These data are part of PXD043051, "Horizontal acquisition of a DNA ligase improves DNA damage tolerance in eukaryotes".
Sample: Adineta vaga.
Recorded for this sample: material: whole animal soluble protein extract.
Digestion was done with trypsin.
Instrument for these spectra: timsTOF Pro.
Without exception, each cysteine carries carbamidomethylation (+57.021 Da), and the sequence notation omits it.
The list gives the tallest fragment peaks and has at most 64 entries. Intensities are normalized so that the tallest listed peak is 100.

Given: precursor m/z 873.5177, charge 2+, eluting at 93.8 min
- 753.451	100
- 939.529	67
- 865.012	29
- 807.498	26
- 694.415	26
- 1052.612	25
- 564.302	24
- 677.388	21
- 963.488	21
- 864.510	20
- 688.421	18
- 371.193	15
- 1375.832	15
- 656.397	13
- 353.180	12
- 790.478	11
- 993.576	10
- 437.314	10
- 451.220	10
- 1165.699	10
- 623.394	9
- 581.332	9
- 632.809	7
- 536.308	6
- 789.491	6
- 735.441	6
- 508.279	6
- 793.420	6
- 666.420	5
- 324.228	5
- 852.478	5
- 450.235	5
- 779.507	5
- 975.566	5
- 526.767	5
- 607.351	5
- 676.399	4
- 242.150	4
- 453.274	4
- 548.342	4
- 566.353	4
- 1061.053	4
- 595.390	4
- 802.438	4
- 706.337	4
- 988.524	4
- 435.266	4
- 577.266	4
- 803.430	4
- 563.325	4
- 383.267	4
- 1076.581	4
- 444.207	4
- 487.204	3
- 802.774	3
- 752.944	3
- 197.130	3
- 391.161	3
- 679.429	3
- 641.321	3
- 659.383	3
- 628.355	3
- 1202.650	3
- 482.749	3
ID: QIEPILIWPPAELVK (80%); or QIEPLLIWPPAELVK (20%)
These differ only by I and L, which have the same mass.
Observed mass: 1745.021 Da
Fragment assignments (first sequence): 242.15 [b2+], 324.23 [PIL internal], 353.18 [b3-H2O+], 371.19 [b3+], 437.31 [PILI internal], 450.24 [b4-H2O+], 451.22 [b4-NH3+], 453.27 [IEPI internal], 508.28 [PPAEL internal], 563.33 [b5-H2O+], 564.30 [b5-NH3+], 581.33 [b5+], 623.39 [PILIW internal], 656.40 [y6+], 666.42 [a6+], 676.40 [b6-H2O+], 677.39 [b6-NH3+], 688.42 [y12++], 694.42 [b6+], 735.44 [y7-H2O+], 752.94 [y13++], 753.45 [y7+], 779.51 [a7+], 789.49 [b7-H2O+], 790.48 [b7-NH3+], 807.50 [b7+], 864.51 [precursor-H2O++], 865.01 [precursor-H2O++ isotope], 939.53 [y8+], 975.57 [b8-H2O+], 993.58 [b8+], 1052.61 [y9+], 1165.70 [y10+], 1375.83 [y12+]